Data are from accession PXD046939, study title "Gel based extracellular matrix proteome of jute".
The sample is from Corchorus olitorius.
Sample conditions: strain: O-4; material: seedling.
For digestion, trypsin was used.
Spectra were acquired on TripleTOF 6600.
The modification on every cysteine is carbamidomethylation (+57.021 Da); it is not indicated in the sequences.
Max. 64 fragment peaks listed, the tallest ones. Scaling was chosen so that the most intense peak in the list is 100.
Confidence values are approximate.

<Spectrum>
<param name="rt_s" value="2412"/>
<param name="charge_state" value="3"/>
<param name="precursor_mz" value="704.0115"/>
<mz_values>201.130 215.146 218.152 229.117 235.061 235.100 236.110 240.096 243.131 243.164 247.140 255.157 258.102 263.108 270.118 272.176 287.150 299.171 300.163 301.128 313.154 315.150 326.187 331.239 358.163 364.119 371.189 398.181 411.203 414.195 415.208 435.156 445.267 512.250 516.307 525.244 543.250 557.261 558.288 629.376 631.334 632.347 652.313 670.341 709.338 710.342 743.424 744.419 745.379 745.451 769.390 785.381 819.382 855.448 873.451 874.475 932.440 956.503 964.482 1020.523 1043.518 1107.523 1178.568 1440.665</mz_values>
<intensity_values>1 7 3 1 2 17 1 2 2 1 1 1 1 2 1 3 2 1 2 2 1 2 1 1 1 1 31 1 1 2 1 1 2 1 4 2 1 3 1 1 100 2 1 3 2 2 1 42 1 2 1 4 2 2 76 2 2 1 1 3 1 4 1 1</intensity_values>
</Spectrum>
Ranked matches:
1) IEQWIDFASM(+15.99)EIDANIAK (confidence 99%)
PTMs: oxidation on M10
Calculated monoisotopic mass: 2109.0089 Da
Precursor mass error: +1.8 ppm
Explained intensity: 84%
From protein: Translation elongation factor EF1B, gamma chain, conserved (COLO4_17703, A0A1R3JBT3)
Species: Corchorus olitorius
Order not shown by the fragments: I1-E2, A17-K18
Ion assignments: 201.130 = y2-NH3 | 215.146 = a2 | 218.152 = y2 | 229.117 = internal ID | 240.096 = internal EQ-H2O | 243.131 = b2 | 258.102 = internal EQ | 272.176 = internal WI-CO | 299.171 = internal ANI | 300.163 = internal WI | 331.239 = y3 | 358.163 = internal EID | 364.119 = internal SM(+15.99)E | 371.189 = b3 | 414.195 = internal IDAN | 435.156 = internal ASM(+15.99)E | 445.267 = y4 | 516.307 = y5 | 543.250 = internal QWID | 557.261 = b4 | 631.334 = y6 | 632.347 = y6 isotope | 652.313 = b5-H2O | 670.341 = b5 | 744.419 = y7 | 785.381 = b6 | 855.448 = y8-H2O | 873.451 = y8 | 932.440 = b7 | 956.503 = y9-CH4SO | 1020.523 = y9 | 1043.518 = y10-CH4SO | 1107.523 = y10 | 1178.568 = y11 | 1440.665 = y13